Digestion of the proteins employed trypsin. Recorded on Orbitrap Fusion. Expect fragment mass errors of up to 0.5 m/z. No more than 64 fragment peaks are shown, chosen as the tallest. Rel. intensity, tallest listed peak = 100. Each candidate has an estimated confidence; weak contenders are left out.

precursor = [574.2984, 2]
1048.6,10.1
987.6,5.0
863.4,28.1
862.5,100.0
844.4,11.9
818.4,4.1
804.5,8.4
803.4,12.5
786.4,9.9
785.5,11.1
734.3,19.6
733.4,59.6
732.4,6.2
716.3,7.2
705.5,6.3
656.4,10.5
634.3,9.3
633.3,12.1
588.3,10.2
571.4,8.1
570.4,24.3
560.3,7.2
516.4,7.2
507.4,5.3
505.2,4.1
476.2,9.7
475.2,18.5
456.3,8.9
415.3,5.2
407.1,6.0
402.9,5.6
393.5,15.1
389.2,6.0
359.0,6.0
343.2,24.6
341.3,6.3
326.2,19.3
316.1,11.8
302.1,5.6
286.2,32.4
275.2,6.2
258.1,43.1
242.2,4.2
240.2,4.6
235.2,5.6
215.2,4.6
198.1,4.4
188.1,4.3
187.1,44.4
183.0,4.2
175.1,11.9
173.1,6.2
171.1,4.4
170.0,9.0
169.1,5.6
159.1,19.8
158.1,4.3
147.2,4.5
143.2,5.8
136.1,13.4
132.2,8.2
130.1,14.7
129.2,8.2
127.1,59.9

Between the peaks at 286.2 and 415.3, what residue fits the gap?
Peak-to-peak difference 129.1; matches glutamate (E), residue mass 129.0.

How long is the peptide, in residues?
The peptide is 9 residues long.

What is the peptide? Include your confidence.
VWEYNLPAR
How sure: 99%

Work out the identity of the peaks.
| m/z | ion |
|---|---|
| 175.1 | y1+ |
| 343.2 | y3+ |
| 456.3 | y4+ |
| 570.4 | y5+ |
| 733.4 | y6+ |
| 862.5 | y7+ |
| 1048.6 | y8+ |
| 286.2 | b2+ |
| 415.3 | b3+ |
| 158.1 | y1-NH3+ |
| 326.2 | y3-NH3+ |
| 716.3 | y6-NH3+ |
| 844.4 | y7-H2O+ |
| 560.3 | b4-H2O+ |
| 258.1 | a2+ |
| 136.1 | imm. Y |
| 159.1 | imm. W |
| 571.4 | y5+ isotope |
| 734.3 | y6+ isotope |
| 863.4 | y7+ isotope |

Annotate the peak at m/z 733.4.
The peak at m/z 733.4 is assigned to y6+, which represents the last 6 residues (YNLPAR), charge 1+.